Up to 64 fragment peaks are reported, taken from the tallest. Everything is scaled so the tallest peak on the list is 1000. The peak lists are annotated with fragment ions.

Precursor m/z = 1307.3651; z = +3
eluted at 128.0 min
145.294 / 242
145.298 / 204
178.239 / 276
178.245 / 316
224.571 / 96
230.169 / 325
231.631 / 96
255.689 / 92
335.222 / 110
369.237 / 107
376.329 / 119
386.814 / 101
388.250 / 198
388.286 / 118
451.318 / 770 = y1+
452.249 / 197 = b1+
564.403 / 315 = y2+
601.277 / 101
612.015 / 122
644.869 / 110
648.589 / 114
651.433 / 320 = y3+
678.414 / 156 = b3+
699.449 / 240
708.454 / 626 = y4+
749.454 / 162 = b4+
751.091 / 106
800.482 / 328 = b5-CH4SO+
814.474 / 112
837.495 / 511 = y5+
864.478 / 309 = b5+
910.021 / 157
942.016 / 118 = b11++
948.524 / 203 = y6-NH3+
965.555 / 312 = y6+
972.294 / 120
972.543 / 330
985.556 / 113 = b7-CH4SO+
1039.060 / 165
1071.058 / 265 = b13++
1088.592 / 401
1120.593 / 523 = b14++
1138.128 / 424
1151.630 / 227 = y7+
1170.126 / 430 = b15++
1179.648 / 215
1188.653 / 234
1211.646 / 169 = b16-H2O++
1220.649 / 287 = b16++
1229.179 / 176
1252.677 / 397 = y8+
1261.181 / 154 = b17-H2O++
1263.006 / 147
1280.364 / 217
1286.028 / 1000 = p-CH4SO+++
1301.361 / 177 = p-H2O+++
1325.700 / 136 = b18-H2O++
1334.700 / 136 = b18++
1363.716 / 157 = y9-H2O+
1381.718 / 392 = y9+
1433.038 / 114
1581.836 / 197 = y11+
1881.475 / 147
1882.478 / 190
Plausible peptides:
#1 [+304.2071]-M[+15.9949]LLADQGQSWK[+304.2071]EEVVTVETWQEGSLK[+304.2071], secure
PTMs: a TMTpro tag on the N-terminus, oxidation on M1, a TMTpro tag on K11 and a TMTpro tag on K26 | Formula: C156[13C]21H282N36[15N]6O54S | Theoretical neutral mass: 3919.0859 Da | Intensity explained: 59% | Backbone bonds with an ion: 18 of 25 | Residues whose order the peaks leave open: Q6-K11

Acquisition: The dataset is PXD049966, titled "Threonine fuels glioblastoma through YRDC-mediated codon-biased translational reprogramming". Organism of origin: Homo sapiens. Cleaved with trypsin. Spectra were recorded on Orbitrap Fusion Lumos using HCD fragmentation.